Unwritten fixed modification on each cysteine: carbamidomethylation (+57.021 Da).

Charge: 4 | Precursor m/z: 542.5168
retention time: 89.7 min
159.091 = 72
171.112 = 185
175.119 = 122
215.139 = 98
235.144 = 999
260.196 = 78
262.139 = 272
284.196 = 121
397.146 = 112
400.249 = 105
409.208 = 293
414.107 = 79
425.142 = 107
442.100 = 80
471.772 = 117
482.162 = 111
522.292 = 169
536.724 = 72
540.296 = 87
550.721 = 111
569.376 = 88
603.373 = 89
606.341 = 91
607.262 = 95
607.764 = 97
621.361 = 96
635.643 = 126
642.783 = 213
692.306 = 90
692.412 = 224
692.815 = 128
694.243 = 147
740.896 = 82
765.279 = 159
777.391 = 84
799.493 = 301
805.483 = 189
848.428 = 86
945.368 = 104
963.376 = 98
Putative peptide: YVDGDHGPDAPTHLAVIFDK, fairly confident
Molecular formula: C98H143N25O31
Precursor mass error: -0.0 ppm
Explained intensity: 48%
Bonds covered: 9 of 19
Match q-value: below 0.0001
Protein match: DNA polymerase I (polA, Q5LLS7)
Location: 51-70
Neutral mass: 2166.038 Da
What each peak is:
internal AV: 171.112
a2: 235.144
y2: 262.139
internal LAV: 284.196
y3: 409.208
internal DGDH: 425.142
y8++: 471.772
y4: 522.292
y11++: 606.341
y5: 621.361
y18+++: 635.643
y14++: 740.896
y7: 805.483

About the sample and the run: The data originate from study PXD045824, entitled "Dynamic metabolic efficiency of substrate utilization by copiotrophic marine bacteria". The study covers Alteromonas macleodii and Ruegeria pomeroyi DSS-3. Sample conditions: strain: DSS-3; material: cells; medium: acetate. Digested with trypsin. Instrument = Orbitrap Fusion.